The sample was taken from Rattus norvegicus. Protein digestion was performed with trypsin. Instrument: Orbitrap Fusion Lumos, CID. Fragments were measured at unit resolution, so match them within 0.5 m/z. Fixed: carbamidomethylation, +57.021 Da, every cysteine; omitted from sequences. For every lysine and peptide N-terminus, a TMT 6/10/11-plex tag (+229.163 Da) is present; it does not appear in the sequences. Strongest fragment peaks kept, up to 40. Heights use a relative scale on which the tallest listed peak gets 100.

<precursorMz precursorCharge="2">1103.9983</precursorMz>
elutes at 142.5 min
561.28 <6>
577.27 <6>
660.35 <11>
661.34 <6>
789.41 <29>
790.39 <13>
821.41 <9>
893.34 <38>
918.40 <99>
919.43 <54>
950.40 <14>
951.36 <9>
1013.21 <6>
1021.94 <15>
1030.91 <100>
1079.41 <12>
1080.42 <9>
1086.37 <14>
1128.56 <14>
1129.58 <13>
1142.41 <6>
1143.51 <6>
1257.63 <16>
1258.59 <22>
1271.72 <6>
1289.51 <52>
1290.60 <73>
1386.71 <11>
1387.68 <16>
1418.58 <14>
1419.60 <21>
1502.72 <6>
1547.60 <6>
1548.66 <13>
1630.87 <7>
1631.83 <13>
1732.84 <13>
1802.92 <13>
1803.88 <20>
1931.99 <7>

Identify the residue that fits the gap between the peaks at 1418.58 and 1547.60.
The match is glutamate (E): gap 129.02, residue mass 129.04.

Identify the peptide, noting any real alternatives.
  TETVEEPLEEDETAQEE (99%)

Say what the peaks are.
- b6, 918.40
- b6 13C, 919.43
- y11, 1289.51
- b5, 789.41
- b9, 1257.63
- b8, 1128.56
- y8, 950.40
- y12, 1418.58
- b5 13C, 790.39
- b14, 1802.92
- y9, 1079.41
- b10, 1386.71
- b4, 660.35
- y8 13C, 951.36
- y9 13C, 1080.42
- y7, 821.41
- b12, 1630.87
- y5, 577.27
- b4 13C, 661.34
- b3, 561.28
- y13, 1547.60